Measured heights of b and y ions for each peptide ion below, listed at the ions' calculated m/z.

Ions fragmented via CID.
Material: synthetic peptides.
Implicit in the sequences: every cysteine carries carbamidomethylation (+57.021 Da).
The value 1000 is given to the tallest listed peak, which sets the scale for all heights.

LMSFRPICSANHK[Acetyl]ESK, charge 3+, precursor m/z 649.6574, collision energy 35
234.145  40 y2+, 245.132  40 b2+,
318.170  10 b5++, 332.164  20 b3+,
335.680  10 y5++, 392.701  10 y6++,
428.220  20 y7++, 471.736  20 y8++,
503.254  30 b8++, 533.293  40 y4+,
546.770  10 b9++, 551.751  20 y9++,
582.289  20 b10++, 635.333  60 b5+,
639.310  20 b11++, 670.352  30 y5+,
707.840  20 b12++, 734.870  40 y12++,
784.395  50 y6+, 792.892  30 b13++,
808.404  60 y13++, 845.470  20 b7+,
851.920  1000 y14++, 855.432  20 y7+,
857.414  320 b14++, 900.930  40 b15++,
917.440  170 y15++, 942.464  30 y8+,
1102.495  10 y9+

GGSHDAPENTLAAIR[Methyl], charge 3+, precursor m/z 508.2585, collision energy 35
187.132  20 y3++, 189.135  30 y1+,
227.588  20 b5++, 279.192  40 y5++,
302.219  90 y2+, 329.716  40 y6++,
373.256  260 y3+, 376.154  50 b8++,
386.737  60 y7++, 433.175  340 b9++,
444.293  1000 y4+, 451.259  440 y8++,
454.168  10 b5+, 483.699  460 b10++,
499.785  120 y9++, 525.205  40 b6+,
540.241  630 b11++, 557.377  210 y5+,
575.760  270 b12++, 592.817  10 y11++,
611.278  110 b13++, 658.425  60 y6+,
661.347  20 y12++, 667.820  40 b14++,
704.863  10 y13++, 751.301  60 b8+,
772.468  20 y7+, 865.344  50 b9+,
901.510  20 y8+, 966.391  40 b10+

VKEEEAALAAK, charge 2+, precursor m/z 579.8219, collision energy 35
218.150  30 y2+, 228.171  150 b2+,
289.187  50 y3+, 357.213  100 b3+,
402.271  50 y4+, 471.251  10 b9++,
473.308  50 y5+, 486.256  30 b4+,
530.288  580 y10++, 544.345  140 y6+,
615.298  40 b5+, 673.388  160 y7+,
686.336  30 b6+, 757.373  40 b7+,
802.430  300 y8+, 870.457  60 b8+,
931.473  1000 y9+, 941.494  70 b9+,
1012.531  80 b10+

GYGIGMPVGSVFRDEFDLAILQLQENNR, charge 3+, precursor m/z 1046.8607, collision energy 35
391.198  20 b4+, 403.205  130 y3+,
532.247  280 y4+, 564.312  20 y9++,
579.260  70 b6+, 660.306  600 y5+,
661.340  170 b13++, 773.390  610 y6+,
775.381  80 b8+, 783.375  30 b15++,
832.402  30 b9+, 856.909  30 b16++,
901.449  740 y7+, 914.422  110 b17++,
919.434  20 b10+, 970.964  140 b18++,
987.506  50 y16++, 1006.483  510 b19++,
1014.533  720 y8+, 1061.040  40 y17++,
1063.025  380 b20++, 1110.574  270 y18++,
1119.567  410 b21++, 1127.617  370 y9+,
1154.090  70 y19++, 1165.571  30 b12+,
1182.601  120 y20++, 1183.596  620 b22++,
1198.654  150 y10+, 1232.135  70 y21++,
1240.138  780 b23++, 1280.661  1000 y22++,
1304.167  690 b24++, 1311.738  50 y11+,
1321.672  20 b13+, 1346.182  60 y23++,
1368.689  260 b25++, 1374.692  350 y24++,
1425.710  180 b26++, 1426.765  170 y12+,
1436.699  20 b14+, 1482.732  90 b27++,
1827.837  20 b17+, 1940.921  10 b18+

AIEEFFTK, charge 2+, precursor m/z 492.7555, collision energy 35
185.128  250 b2+, 248.160  40 y2+,
314.171  40 b3+, 395.229  50 y3+,
400.695  50 y6++, 443.214  30 b4+,
457.237  50 y7++, 542.297  70 y4+,
590.282  20 b5+, 671.340  190 y5+,
737.350  30 b6+, 800.383  1000 y6+,
838.398  30 b7+

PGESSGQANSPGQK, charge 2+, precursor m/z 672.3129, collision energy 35
275.171  29 y2+, 284.124  177 b3+,
332.193  162 y3+, 371.156  118 b4+,
429.246  1000 y4+, 443.723  44 y9++,
458.188  74 b5+, 515.210  44 b6+,
516.278  368 y5+, 530.755  74 y11++,
595.276  603 y12++, 623.787  309 y13++,
630.321  485 y6+, 643.268  427 b7+,
701.358  897 y7+, 714.305  294 b8+,
828.348  309 b9+, 829.416  221 y8+,
886.438  574 y9+, 915.380  279 b10+,
973.470  338 y10+, 1012.433  44 b11+,
1060.502  691 y11+, 1069.454  44 b12+,
1189.544  132 y12+, 1197.513  74 b13+,
1246.566  103 y13+

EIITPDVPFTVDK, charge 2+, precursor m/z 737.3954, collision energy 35
243.134  40 b2+, 262.140  20 y2+,
356.218  50 b3+, 457.266  120 b4+,
462.256  10 y4+, 509.266  220 y9++,
554.318  20 b5+, 559.790  130 y10++,
609.324  20 y5+, 616.332  70 y11++,
669.345  30 b6+, 672.874  30 y12++,
706.377  270 y6+, 768.414  50 b7+,
805.445  30 y7+, 920.472  30 y8+,
1012.535  10 b9+, 1017.525  1000 y9+,
1113.583  20 b10+, 1118.573  240 y10+,
1212.651  30 b11+, 1231.657  90 y11+

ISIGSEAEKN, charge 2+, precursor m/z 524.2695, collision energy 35
201.123  230 b2+, 261.156  210 y2+,
314.207  40 b3+, 367.669  10 y7++,
371.229  70 b4+, 390.198  80 y3+,
424.211  770 y8++, 458.261  190 b5+,
461.235  190 y4+, 467.727  230 y9++,
587.304  70 b6+, 590.278  150 y5+,
658.341  60 b7+, 677.310  330 y6+,
734.332  1000 y7+, 787.383  190 b8+,
847.416  820 y8+, 915.478  760 b9+,
934.448  390 y9+

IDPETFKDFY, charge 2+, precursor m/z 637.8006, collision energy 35
229.118  20 b2+, 523.745  1000 y8++,
547.264  60 b9++, 556.261  10 b5+,
572.271  20 y4+, 581.259  40 y9++,
703.330  10 b6+, 719.340  20 y5+,
820.388  40 y6+, 946.452  10 b8+,
1046.483  90 y8+, 1093.520  40 b9+

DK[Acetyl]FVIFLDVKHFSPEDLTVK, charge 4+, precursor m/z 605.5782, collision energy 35
286.140  110 b2+, 401.221  220 y7++,
433.208  70 b3+, 434.235  20 y11+++,
444.737  20 y8++, 453.260  10 b7++,
460.313  30 y4+, 467.258  30 y12+++,
505.600  10 y13+++, 511.282  20 b12+++,
532.277  90 b4+, 540.292  200 b13+++,
543.294  40 y14+++, 560.308  10 b9++,
572.643  20 b14+++, 575.340  30 y5+,
586.801  140 y10++, 592.317  110 y15+++,
624.355  30 b10++, 630.012  130 y16+++,
645.361  80 b5+, 650.848  30 y11++,
654.000  30 b16+++, 663.035  190 y17+++,
691.695  10 b17+++, 692.885  30 b11++,
700.383  50 y12++, 704.383  20 y6+,
712.058  1000 y18+++, 757.896  160 y13++,
766.419  20 b12++, 792.429  80 b6+,
801.435  230 y7+, 809.935  120 b13++,
814.438  130 y14++, 888.467  170 y8+,
944.514  100 y16++, 1020.540  10 b8+,
1087.562  20 b18++

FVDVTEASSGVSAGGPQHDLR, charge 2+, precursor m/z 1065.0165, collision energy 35
362.171  104 b3+, 403.230  104 y3+,
461.239  30 b4+, 540.289  164 y4+,
562.287  30 b5+, 597.305  30 y12++,
668.347  15 y5+, 684.337  60 y14++,
691.330  60 b6+, 719.855  45 y15++,
762.367  104 b7+, 765.400  239 y6+,
784.377  90 y16++, 822.422  328 y7+,
834.900  224 y17++, 849.399  75 b8+,
863.905  30 b18++, 879.443  761 y8+,
936.431  30 b9+, 950.480  418 y9+,
977.961  15 b20++, 991.482  45 y20++,
993.452  119 b10+, 1037.512  1000 y10+,
1092.521  90 b11+, 1136.581  149 y11+,
1179.553  45 b12+, 1193.602  403 y12+,
1250.590  45 b13+, 1280.634  373 y13+,
1307.611  30 b14+, 1364.633  30 b15+,
1367.666  507 y14+, 1438.703  299 y15+,
1567.746  90 y16+, 1589.744  15 b17+,
1668.794  90 y17+, 1726.803  30 b18+,
1841.830  149 b19+, 1954.914  30 b20+

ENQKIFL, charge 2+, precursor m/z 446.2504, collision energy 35
132.102  250 y1+, 244.093  96 b2+,
260.678  38 y4++, 279.170  1000 y2+,
324.708  115 y5++, 372.151  461 b3+,
380.703  615 b6++, 381.729  654 y6++,
392.254  154 y3+, 520.349  308 y4+,
613.330  212 b5+, 648.408  423 y5+,
760.399  308 b6+, 762.451  19 y6+

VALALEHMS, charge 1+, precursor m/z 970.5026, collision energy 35
374.149  50 y3+, 468.318  20 b5+,
503.192  30 y4+, 597.361  40 b6+,
616.276  30 y5+, 687.313  50 y6+,
734.420  370 b7+, 800.397  50 y7+,
865.460  1000 b8+, 871.434  30 y8+